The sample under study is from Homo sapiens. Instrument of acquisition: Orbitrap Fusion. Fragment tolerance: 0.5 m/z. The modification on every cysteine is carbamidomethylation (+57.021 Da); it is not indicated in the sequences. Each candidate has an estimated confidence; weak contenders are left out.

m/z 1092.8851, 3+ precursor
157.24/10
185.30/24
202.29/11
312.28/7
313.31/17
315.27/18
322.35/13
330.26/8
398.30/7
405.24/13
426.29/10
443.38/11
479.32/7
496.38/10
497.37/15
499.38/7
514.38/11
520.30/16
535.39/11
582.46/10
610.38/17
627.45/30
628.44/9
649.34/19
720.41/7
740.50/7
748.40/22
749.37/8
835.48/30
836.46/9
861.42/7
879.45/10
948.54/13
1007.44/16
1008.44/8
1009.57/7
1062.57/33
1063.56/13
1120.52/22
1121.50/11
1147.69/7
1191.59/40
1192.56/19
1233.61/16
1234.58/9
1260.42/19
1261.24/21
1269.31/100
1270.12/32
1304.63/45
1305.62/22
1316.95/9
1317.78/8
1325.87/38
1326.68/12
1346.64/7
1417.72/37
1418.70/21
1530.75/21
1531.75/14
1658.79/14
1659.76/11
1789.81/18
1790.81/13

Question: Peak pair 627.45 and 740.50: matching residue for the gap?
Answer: The match is leucine or isoleucine (L/I): gap 113.05, residue mass 113.08.

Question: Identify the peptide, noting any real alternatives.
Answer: ALQSNIIPFCDEVMQLLLENLGNENVHR[Label:13C(6)15N(4)] (confidence 99%)

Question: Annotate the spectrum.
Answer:
322.35  y2 +HR[Label:13C(6)15N(4)]
535.39  y4 +NV
835.48  y7 +GNE
948.54  y8 +L
1062.57  y9 +N
1191.59  y10 +E
1304.63  y11 +L
1417.72  y12 +L
1530.75  y13 +L
1658.79  y14 +Q
1789.81  y15 +M
1269.31  y21²⁺
1325.87  y22²⁺ +I
313.31  b3 +ALQ
514.38  b5 +SN
627.45  b6 +I
740.50  b7 +I
496.38  b5-H2O
497.37  b5-NH3
610.38  b6-NH3
157.24  a2 or b3²⁺
185.30  y1 or b2
628.44  b6+i
836.46  y7+i
1063.56  y9+i
1192.56  y10+i
1305.62  y11+i
1418.70  y12+i
1531.75  y13+i
1659.76  y14+i
1790.81  y15+i

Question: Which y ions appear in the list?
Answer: y2, y4, y7, y8, y9, y10, y11, y12, y13, y14, y15, y21 and y22.